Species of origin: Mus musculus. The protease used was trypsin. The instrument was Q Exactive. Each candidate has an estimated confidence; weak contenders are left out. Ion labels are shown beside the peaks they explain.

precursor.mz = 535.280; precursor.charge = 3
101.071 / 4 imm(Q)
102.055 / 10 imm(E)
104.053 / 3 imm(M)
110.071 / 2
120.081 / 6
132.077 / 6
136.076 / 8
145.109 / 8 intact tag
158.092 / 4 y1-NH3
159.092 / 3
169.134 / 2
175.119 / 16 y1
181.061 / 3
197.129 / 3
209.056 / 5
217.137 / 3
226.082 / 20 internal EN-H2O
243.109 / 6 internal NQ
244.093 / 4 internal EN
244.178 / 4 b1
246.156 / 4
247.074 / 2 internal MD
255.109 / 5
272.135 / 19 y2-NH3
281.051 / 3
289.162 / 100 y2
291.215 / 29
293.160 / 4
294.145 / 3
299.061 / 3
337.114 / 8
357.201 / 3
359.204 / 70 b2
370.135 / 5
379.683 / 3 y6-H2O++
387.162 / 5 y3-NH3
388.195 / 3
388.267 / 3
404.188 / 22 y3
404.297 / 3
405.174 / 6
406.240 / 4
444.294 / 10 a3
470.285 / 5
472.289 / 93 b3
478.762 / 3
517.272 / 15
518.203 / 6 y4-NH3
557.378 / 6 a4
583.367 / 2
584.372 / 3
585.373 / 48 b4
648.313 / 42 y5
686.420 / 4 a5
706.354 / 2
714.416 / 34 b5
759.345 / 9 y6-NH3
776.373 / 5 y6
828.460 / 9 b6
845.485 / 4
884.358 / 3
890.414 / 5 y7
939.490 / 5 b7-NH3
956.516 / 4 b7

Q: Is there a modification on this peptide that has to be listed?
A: Yes. Modification list: an iTRAQ 4-plex tag on the N-terminus.

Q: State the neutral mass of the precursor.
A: 1602.818 Da, where the mass equals 3 times (m/z − 1.00728).

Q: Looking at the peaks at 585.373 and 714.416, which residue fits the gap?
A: Between the peaks lies a gap of 129.043, matching glutamate (E), for which the residue mass is 129.043.

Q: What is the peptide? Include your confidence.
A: [+144.1021]-VDILENQLMDNR - 0.99

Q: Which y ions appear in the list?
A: y1, y2, y3, y5, y6 and y7.

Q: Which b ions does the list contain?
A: b1, b2, b3, b4, b5, b6 and b7.